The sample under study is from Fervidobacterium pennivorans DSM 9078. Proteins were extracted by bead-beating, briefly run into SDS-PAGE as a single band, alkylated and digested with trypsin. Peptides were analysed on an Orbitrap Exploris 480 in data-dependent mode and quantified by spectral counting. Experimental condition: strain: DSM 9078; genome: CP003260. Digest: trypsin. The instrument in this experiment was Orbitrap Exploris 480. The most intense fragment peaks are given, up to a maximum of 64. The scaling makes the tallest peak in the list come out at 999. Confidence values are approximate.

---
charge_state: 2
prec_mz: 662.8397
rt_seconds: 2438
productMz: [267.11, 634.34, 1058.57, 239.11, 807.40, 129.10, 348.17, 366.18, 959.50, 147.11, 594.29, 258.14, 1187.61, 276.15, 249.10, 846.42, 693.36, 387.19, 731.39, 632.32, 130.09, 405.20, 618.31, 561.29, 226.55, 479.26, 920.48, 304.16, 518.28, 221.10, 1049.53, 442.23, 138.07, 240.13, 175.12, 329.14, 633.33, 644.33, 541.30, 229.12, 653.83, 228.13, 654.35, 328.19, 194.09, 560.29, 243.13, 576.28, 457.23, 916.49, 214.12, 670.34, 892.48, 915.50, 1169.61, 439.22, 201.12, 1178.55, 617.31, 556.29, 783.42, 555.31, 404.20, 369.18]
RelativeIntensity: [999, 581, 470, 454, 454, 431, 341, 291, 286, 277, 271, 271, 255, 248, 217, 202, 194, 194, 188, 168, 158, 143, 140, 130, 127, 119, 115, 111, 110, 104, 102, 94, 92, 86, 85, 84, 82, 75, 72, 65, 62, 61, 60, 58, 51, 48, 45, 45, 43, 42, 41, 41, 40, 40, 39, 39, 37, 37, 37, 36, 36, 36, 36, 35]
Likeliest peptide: HEVIDVNIEEK
Confidence in the match: 0.75
Other possibilities: HEVIDVNLEEK (confidence 0.25)
Labelled peaks (first sequence): y1 = 147.11; y2 = 276.15; y3 = 405.20; y4 = 518.28; y5 = 632.32; y6 = 731.39; y7 = 846.42; y8 = 959.50; y9 = 1058.57; y10 = 1187.61; b2 = 267.11; b3 = 366.18; b4 = 479.26; b5 = 594.29; b6 = 693.36; b7 = 807.40; b7(2+) = 404.20; b8 = 920.48; b9 = 1049.53; y1-H2O = 129.10; y1-NH3 = 130.09; y2-H2O = 258.14; y3-H2O = 387.19; y10-H2O = 1169.61; b2-H2O = 249.10; b3-H2O = 348.17; b5-H2O = 576.28; a2 = 239.11; a8 = 892.48; precursor-H2O(2+) = 653.83; int. EV-CO = 201.12; int. VN = 214.12; int. NI = 228.13; int. EV = 229.12; int. IE = 243.13; int. VID = 328.19; int. DVN = 329.14; int. IDVN = 442.23; int. EVID = 457.23